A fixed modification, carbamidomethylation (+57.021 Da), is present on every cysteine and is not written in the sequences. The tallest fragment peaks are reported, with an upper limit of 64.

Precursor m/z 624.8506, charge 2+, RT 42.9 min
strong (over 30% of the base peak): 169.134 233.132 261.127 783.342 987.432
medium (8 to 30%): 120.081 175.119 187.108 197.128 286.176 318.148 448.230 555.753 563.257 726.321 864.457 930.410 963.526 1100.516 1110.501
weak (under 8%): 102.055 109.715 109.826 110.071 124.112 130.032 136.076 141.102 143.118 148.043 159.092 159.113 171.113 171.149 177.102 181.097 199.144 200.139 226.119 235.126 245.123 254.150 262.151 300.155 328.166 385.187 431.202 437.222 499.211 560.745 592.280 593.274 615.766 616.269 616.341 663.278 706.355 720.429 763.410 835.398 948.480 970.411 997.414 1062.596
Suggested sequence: SVVVTFGGDLVR
Confidence: 90%
Calculated mass: 1247.6874 Da; Precursor mass error: -0.6 ppm; Cleavages seen: 6 of 11; Source protein: Fe-S cluster assembly protein SufD (sufD, D6AVP9); Protein positions: 218-229; Observed mass: 1247.687 Da
Ion assignments:
* 120.081 = immonium F
* 159.113 = a2+
* 175.119 = y1+
* 187.108 = b2+
* 286.176 = b3+
* 616.341 = y6+
* 763.410 = y7+
* 864.457 = y8+
* 963.526 = y9+
* 1062.596 = y10+
Apparently also in the isolation window: M[Oxidation]LGFGYDWSR, charge 2, m/z 624.28; its peaks: b2+ 261.127, y2+ 262.151, b3+ 318.148, y3+ 448.230, y4+ 563.257, y5+ 726.321, y6+ 783.342, y7+ 930.410, y8+ 987.432, y9+ 1100.516

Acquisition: Peptides were produced with trypsin as the protease. Instrument and fragmentation method: Orbitrap Exploris 480, HCD.